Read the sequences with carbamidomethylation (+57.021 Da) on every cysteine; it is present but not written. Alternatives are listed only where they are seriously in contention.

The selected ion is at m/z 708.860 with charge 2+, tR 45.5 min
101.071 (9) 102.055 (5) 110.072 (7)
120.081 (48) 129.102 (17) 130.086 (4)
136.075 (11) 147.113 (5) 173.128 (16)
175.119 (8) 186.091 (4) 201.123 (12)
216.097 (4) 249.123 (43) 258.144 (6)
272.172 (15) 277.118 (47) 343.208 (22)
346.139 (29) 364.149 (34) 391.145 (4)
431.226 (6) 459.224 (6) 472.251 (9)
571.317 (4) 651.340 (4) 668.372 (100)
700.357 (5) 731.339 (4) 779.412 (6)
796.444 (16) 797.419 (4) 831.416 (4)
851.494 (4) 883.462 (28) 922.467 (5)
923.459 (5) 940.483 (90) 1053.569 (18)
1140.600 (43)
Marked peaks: 101.071 -> imm. Q, 102.055 -> imm. E, 120.081 -> imm. F, 173.128 -> SL-CO internal, 175.119 -> y1, 201.123 -> SL internal, 216.097 -> SQ internal, 249.123 -> a2, 258.144 -> SLG internal, 272.172 -> y2, 277.118 -> b2, 343.208 -> y3, 346.139 -> b3-H2O, 364.149 -> b3, 459.224 -> b4-H2O, 472.251 -> y4, 571.317 -> y5, 651.340 -> y6-NH3, 668.372 -> y6, 731.339 -> b7-H2O, 883.462 -> y8, 922.467 -> y9-H2O, 923.459 -> y9-NH3, 940.483 -> y9, 1053.569 -> y10, 1140.600 -> y11
Candidate: FESLGSQPVEAPR - 99%
Modifications: none
Chemical formula: C62H97N17O21

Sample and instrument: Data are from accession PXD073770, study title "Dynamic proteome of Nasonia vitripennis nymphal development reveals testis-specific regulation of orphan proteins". The biological material was derived from Nasonia vitripennis. Proteins were subjected to digestion with trypsin. Mass spectrometer used: Q Exactive HF.